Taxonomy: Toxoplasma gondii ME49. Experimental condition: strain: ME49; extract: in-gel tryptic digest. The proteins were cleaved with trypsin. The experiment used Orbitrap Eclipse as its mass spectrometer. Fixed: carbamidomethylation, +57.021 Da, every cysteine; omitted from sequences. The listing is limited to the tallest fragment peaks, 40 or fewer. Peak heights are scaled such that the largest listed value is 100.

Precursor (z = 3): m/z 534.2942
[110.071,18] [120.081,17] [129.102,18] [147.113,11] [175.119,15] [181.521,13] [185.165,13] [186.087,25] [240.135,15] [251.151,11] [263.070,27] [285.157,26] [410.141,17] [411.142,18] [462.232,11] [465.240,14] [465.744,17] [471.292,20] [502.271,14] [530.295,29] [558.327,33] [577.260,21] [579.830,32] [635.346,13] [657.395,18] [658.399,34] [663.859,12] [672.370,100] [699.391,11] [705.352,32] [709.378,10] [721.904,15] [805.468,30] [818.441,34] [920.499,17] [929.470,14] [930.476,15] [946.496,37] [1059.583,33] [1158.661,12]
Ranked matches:
  GTVGQVIQLKDETGR [99%]
Modified residues: none
Precursor mass error: +1.7 ppm
Share of listed intensity explained: 60%
Bonds covered: 10 of 14
Order not fixed by the main ion series: G1-T2, G4-Q5, E12-G14
Assigned peaks:
175.12	y1
186.09	GQ internal
240.14	b3-H2O
285.16	VGQ internal
462.23	y4
465.24	y8-NH3²⁺
465.74	y8-NH3²⁺ M+1
530.30	y9²⁺
577.26	y5
579.83	y10²⁺
635.35	y11-NH3²⁺
663.86	y12-NH3²⁺
672.37	y12²⁺
705.35	y6
721.90	y13²⁺
818.44	y7
929.47	y8-NH3
930.48	y8-NH3 M+1
946.50	y8
1059.58	y9
1158.66	y10
Probable co-eluting peptide: M[Oxidation]DFVSPNLK/2 at m/z 533.76, with y1 147.11, b2 263.07, b3 410.14, y4 471.29, y5 558.33, y6 657.40